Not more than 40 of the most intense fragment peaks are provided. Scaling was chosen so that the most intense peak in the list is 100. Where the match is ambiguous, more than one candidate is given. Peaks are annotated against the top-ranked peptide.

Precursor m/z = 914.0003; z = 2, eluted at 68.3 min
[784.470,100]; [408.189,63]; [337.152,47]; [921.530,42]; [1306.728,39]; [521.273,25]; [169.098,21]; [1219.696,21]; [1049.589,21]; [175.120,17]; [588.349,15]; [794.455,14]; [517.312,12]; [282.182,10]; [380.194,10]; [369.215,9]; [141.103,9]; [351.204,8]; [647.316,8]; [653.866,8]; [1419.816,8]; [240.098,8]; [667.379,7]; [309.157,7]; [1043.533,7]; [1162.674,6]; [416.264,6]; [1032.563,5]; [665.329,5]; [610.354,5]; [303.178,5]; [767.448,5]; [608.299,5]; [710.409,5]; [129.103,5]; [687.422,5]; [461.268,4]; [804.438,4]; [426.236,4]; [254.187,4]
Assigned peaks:
y1 +R 175.120
y2 +Q 303.178
y3 +L 416.264
y4 +T 517.312
y5 +A 588.349
y6 +V 687.422
y7 +P 784.470
y8 +H 921.530
y8²⁺ 461.268
y9 +Q 1049.589
y10 +L 1162.674
y11 +G 1219.696
y11²⁺ 610.354
y12 +S 1306.728
y12²⁺ 653.866
y13 +L 1419.816
y13²⁺ 710.409
y15²⁺ +PA 794.455
b2 +(pyro)-QQ 240.098
b3 +P 337.152
b4 +A 408.189
b5 +L 521.273
b7 +SG 665.329
b10 +LQH 1043.533
y7-NH3 767.448
y9-NH3 1032.563
b7-H2O 647.316
a3 309.157
a4 380.194
int PA-CO 141.103
int PA 169.098
int PAL 282.182
int PALS 369.215
int PALSG 426.236
Possible sequences:
* (pyro)-QQPALSGLQHPVATLQR: very high, 99%
Chemical formula: C80H131N25O24; Error: +3.4 ppm; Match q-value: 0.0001; Organism: Kuenenia stuttgartiensis; Precursor neutral mass: 1825.986 Da; Order taken from the database: Q1-Q2

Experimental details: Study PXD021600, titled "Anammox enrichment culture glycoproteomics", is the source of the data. Species listed for the study: Candidatus Kuenenia stuttgartensis and Candidatus Brocadia sapporoensis. Recorded for this sample: material: enrichment culture biomass. The proteins had been digested by trypsin. Fragment spectra were generated by HCD and measured on Q Exactive.